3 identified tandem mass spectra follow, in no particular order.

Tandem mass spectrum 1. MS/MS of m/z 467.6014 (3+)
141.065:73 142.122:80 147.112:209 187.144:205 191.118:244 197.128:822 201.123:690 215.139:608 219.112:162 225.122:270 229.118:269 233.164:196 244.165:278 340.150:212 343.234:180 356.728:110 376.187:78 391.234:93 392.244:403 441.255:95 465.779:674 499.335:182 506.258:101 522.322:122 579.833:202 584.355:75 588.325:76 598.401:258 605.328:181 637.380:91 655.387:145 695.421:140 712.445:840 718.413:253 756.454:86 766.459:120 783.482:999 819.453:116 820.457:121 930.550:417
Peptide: ELDLFANVRPVK
Certainty: almost certain
Fragment annotation:
- 147.11: y1+
- 191.12: internal FA-CO
- 197.13: internal PV
- 201.12: internal LD-CO
- 215.14: a2+
- 219.11: internal FA
- 225.12: b2-H2O+
- 229.12: internal LD
- 340.15: b3-H2O+
- 343.23: y3+
- 356.73: y6++
- 376.19: internal DLF
- 392.24: y7++
- 441.26: internal ANVR
- 465.78: y8++
- 499.34: y4+
- 522.32: y9++
- 579.83: y10++
- 598.40: y5+
- 695.42: y6-NH3+
- 712.45: y6+
- 766.46: y7-NH3+
- 783.48: y7+
- 930.55: y8+

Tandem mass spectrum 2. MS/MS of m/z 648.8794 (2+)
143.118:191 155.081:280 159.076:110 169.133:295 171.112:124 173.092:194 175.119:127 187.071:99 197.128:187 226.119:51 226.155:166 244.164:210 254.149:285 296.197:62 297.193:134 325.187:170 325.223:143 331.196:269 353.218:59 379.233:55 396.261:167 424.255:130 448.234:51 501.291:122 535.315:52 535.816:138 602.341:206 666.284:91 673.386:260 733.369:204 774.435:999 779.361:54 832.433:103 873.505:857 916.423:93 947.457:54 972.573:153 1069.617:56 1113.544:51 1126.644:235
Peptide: VAGPVVTATGISPK
Certainty: almost certain
Fragment annotation:
- 143.12: a2+
- 155.08: internal GP
- 159.08: internal TG
- 169.13: internal PV-CO
- 171.11: b2+
- 173.09: internal TA
- 197.13: internal PV
- 226.12: internal AGP
- 226.16: y2-H2O+
- 244.16: y2+
- 254.15: internal GPV
- 296.20: internal PVV
- 297.19: a4+
- 325.19: b4+
- 331.20: y3+
- 353.22: internal GPVV
- 396.26: a5+
- 424.26: b5+
- 535.32: y11++
- 602.34: y6+
- 673.39: y7+
- 774.44: y8+
- 873.51: y9+
- 972.57: y10+
- 1069.62: y11+
- 1126.64: y12+

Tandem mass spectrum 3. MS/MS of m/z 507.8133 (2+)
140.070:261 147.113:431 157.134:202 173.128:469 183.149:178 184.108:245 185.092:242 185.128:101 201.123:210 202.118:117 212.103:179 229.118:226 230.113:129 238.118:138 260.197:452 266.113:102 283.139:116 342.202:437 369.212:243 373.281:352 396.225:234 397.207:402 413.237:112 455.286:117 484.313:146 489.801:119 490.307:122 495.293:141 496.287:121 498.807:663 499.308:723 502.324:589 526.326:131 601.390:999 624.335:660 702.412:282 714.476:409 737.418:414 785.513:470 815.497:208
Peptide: QTALVELLK
Certainty: almost certain
Fragment annotation:
- 147.11: y1+
- 157.13: internal AL-CO
- 185.13: internal AL
- 201.12: internal VE-CO
- 202.12: a2+
- 212.10: b2-H2O+
- 229.12: internal VE
- 230.11: b2+
- 260.20: y2+
- 283.14: b3-H2O+
- 342.20: internal LVE
- 373.28: y3+
- 396.23: b4-H2O+
- 397.21: b4-NH3+
- 413.24: internal ALVE
- 455.29: internal LVEL
- 484.31: y4-H2O+
- 495.29: b5-H2O+
- 498.81: precursor-H2O++
- 499.31: precursor-H2O++ iso1
- 502.32: y4+
- 601.39: y5+
- 624.34: b6-H2O+
- 714.48: y6+
- 737.42: b7-H2O+
- 785.51: y7+

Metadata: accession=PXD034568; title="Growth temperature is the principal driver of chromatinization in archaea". Experimental condition: organism: Methanomassiliicoccus luminyensis; strain: DSM 25720; material: cells; extract: whole cell extract; time: 10 days growth. Digestion enzyme: trypsin. Recorded with HCD fragmentation (instrument: Q Exactive).